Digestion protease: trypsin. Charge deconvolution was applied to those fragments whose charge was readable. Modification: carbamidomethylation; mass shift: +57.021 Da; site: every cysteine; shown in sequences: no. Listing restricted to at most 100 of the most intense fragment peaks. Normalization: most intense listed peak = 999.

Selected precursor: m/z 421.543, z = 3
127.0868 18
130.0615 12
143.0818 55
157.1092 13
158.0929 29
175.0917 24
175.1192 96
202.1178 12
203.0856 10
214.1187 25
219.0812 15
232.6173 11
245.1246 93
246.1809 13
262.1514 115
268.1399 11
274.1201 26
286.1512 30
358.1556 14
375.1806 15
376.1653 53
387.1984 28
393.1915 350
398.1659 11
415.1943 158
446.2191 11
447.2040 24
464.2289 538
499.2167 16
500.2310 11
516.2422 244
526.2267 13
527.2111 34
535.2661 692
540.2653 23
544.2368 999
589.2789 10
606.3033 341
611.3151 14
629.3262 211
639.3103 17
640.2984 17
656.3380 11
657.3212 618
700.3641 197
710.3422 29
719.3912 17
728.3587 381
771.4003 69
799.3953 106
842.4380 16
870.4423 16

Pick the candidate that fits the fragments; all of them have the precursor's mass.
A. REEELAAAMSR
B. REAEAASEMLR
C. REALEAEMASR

Pick A, REEELAAAMSR.

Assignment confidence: very strong
Peak labels: 143.0818 [int. AA]; 157.1092 [y1-18]; 158.0929 [y1-17]; 175.0917 [int. AM-28]; 175.1192 [y1]; 203.0856 [int. AM]; 214.1187 [int. AAA]; 219.0812 [int. MS]; 232.6173 [y4^2]; 245.1246 [y2-17]; 262.1514 [y2]; 268.1399 [y5^2]; 274.1201 [int. AAM]; 286.1512 [b2]; 375.1806 [y3-18]; 376.1653 [y3-17]; 387.1984 [a3]; 393.1915 [y3]; 398.1659 [b3-17]; 415.1943 [b3]; 446.2191 [y4-18]; 447.2040 [y4-17]; 464.2289 [y4]; 516.2422 [a4]; 526.2267 [b4-18]; 527.2111 [b4-17]; 535.2661 [y5]; 544.2368 [b4]; 589.2789 [y6-17]; 606.3033 [y6]; 629.3262 [a5]; 639.3103 [b5-18]; 640.2984 [b5-17]; 657.3212 [b5]; 700.3641 [a6]; 710.3422 [b6-18]; 719.3912 [y7]; 728.3587 [b6]; 771.4003 [a7]; 799.3953 [b7]